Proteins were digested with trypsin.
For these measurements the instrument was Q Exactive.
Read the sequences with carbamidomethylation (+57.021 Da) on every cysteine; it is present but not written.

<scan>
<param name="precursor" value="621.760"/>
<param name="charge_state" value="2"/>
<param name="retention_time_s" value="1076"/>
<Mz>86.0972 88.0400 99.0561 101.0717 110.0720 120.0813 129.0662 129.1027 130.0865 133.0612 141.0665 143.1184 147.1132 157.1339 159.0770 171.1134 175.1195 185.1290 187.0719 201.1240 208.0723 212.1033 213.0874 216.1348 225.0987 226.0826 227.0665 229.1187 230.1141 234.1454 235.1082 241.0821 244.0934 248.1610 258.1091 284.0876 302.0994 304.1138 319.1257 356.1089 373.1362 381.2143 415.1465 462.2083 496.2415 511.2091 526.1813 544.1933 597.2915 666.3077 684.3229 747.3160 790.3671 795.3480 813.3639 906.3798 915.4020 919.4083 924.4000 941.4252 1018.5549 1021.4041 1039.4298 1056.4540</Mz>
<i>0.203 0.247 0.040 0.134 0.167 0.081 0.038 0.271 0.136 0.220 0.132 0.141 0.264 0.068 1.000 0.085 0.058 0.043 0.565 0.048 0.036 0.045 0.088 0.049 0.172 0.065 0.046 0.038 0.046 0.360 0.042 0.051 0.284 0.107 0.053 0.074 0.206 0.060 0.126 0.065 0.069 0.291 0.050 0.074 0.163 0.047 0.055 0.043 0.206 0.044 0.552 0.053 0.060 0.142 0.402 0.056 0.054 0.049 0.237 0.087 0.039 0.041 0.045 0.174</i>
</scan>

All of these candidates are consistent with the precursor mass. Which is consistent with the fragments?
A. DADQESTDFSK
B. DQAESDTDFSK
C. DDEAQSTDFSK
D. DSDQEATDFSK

DADQESTDFSK, labeled A.

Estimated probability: 99%
Marked peaks: 159.0770 a2, 187.0719 b2, 684.3229 y6, 813.3639 y7, 234.1454 y2, 381.2143 y3, 244.0934 int. DQ, 129.1027 y1-H2O, 147.1132 y1, 88.0400 a1, 924.4000 y8-NH3, 302.0994 b3, 597.2915 y5, 1056.4540 y9, 496.2415 y4, 795.3480 y7-H2O, 130.0865 y1-NH3, 101.0717 immonium Q, 941.4252 y8, 120.0813 immonium F, 284.0876 b3-H2O, 462.2083 y8-H2O++, 373.1362 int. DQE, 304.1138 int. STD, 258.1091 int. QE, 216.1348 y2-H2O, 230.1141 int. QE-CO, 1039.4298 y9-NH3, 666.3077 y6-H2O, 235.1082 int. FS